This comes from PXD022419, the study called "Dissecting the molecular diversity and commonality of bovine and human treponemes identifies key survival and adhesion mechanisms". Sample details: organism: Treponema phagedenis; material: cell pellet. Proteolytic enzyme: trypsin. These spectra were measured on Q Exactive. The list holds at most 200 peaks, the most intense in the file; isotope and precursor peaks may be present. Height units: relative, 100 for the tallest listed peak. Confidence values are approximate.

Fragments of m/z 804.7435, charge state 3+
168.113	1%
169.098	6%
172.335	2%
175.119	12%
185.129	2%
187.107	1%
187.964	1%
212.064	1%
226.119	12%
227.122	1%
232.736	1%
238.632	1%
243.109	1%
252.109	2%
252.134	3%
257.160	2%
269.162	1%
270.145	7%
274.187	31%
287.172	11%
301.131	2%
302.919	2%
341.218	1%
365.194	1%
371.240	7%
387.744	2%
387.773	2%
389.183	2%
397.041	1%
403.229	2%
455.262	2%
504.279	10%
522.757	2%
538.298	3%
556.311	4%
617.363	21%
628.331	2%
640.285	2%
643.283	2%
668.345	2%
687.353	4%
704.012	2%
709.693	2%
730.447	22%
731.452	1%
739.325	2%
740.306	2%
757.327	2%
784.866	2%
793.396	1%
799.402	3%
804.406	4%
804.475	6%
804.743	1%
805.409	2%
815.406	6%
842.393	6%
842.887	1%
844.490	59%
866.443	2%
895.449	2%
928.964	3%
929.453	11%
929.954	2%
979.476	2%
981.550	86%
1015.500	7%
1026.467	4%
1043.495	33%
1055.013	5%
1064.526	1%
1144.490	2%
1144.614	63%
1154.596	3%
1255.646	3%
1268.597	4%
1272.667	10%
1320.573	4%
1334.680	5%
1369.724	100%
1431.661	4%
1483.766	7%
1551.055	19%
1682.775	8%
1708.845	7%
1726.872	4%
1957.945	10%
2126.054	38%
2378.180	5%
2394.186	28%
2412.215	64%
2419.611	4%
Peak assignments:
b2-H2O	168.11
b2-NH3	169.10
y1	175.12
internal-PQ	226.12
internal-PQ+i	227.12
internal-QN	243.11
internal-HN	252.11
y2-NH3	257.16
b3-H2O	269.16
b3-NH3	270.15
y2	274.19
b3	287.17
internal-YH	301.13
internal-NII	341.22
internal-HNI	365.19
internal-PQY	389.18
y3	403.23
b5	455.26
y4	504.28
b6-H2O	538.30
b6	556.31
y5	617.36
y10-NH3²⁺	628.33
internal-PQYHN	640.29
internal-PATMQN	643.28
b7	687.35
y6	730.45
y6+i	731.45
b14²⁺	784.87
y13²⁺	799.40
precursor³⁺	804.74
b8	815.41
y7	844.49
y15²⁺	928.96
b9	929.45
y16²⁺	979.48
y8	981.55
a10	1015.50
b10-NH3	1026.47
b10	1043.50
y18-NH3²⁺	1055.01
y9	1144.61
y10-NH3	1255.65
b12	1268.60
y10	1272.67
y11	1369.72
b13	1431.66
y12	1483.77
b15	1682.78
y14-NH3	1708.85
y16	1957.95
y18	2126.05
precursor	2412.22
Candidate sequences:
1) KGTPATMQNNPQYHNIITEVR, probability 0.99
PTMs: none | Theoretical neutral mass: 2411.2016 Da | Error: +2.9 ppm | Explained intensity: 83% | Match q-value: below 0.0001 | Source protein: dihydropteroate synthase (folP-B, A0A0B7GYE8) | Residues whose order the peaks leave open: K1-T3, P4-A5